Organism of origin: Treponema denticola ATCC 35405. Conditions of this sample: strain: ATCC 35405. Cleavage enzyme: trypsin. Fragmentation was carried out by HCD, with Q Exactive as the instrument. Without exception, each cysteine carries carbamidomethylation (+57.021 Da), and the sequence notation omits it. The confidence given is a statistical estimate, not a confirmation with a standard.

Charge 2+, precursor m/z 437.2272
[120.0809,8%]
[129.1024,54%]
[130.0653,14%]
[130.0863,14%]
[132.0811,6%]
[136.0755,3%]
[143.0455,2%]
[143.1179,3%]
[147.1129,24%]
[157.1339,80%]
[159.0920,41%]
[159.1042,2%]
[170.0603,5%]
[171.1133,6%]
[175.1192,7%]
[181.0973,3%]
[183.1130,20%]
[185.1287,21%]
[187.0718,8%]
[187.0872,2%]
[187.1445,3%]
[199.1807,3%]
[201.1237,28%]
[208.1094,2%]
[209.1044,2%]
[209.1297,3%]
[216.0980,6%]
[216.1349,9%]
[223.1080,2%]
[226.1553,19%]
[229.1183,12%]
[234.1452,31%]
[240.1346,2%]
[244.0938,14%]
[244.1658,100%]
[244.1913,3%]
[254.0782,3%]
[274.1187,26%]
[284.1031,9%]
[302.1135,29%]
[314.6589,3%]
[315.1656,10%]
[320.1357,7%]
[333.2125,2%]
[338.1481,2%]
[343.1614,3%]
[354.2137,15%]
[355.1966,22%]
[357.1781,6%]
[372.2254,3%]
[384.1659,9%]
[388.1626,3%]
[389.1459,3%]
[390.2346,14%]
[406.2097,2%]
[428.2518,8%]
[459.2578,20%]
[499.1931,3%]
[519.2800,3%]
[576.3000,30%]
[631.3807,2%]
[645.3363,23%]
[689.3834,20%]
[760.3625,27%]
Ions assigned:
| m/z | ion |
|---|---|
| 147.1129 | y1 |
| 244.1658 | y2 |
| 372.2254 | y3 |
| 459.2578 | y4 |
| 645.3363 | y5 |
| 760.3625 | y6 |
| 229.1183 | b2 |
| 129.1024 | y1-H2O |
| 130.0863 | y1-NH3 |
| 226.1553 | y2-H2O |
| 354.2137 | y3-H2O |
| 355.1966 | y3-NH3 |
| 314.6589 | y5-NH3++ |
| 201.1237 | a2 |
| 389.1459 | int DWS |
| 159.0920 | imm. W |
Interpretation: IDWSQPK, probability 99%
PTMs: none
Chemical formula: C40H60N10O12
Precursor error: +0.7 ppm
Matched intensity: 47%
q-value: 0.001
Source protein: Lipoprotein (TDE_0186, Q73RA5)
Position in protein: 89-95
Taxon: Treponema denticola
Measured neutral mass: 872.440 Da
Residues whose order the peaks leave open: none